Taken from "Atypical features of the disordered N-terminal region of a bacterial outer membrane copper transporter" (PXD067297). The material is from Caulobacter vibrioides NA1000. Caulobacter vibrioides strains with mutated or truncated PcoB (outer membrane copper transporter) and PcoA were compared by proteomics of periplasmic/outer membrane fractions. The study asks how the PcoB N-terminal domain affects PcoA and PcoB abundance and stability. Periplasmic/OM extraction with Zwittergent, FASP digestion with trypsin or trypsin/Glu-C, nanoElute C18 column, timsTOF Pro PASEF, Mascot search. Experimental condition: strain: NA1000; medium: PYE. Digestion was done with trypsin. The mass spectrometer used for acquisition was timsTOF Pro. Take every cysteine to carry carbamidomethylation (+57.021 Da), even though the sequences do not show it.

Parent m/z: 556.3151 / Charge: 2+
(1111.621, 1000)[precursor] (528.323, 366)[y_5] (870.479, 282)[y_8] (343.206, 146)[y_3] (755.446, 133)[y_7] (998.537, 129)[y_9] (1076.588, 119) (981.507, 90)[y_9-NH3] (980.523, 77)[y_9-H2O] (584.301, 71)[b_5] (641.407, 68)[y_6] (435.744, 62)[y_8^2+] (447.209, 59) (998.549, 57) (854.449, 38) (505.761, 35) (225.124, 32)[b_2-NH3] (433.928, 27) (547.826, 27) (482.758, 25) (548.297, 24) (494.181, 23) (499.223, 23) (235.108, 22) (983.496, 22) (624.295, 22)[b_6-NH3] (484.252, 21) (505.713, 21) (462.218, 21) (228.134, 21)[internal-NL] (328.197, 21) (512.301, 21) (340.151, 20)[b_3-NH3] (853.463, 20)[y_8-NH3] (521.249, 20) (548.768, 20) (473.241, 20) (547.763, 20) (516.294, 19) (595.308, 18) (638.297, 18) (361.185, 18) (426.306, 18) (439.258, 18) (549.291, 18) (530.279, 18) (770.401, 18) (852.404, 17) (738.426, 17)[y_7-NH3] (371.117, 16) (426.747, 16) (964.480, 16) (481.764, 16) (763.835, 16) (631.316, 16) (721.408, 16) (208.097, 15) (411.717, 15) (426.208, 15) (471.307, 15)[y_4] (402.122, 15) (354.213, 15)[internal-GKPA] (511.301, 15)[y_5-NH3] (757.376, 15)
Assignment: LQDNLGKPAR (99%)
Modifications: none
Elemental formula: C47H82N16O15
Theoretical neutral mass: 1110.6146 Da
Bonds covered: 7 of 9
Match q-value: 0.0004
Organism: Caulobacter vibrioides
Residues whose order the peaks leave open: P8-R10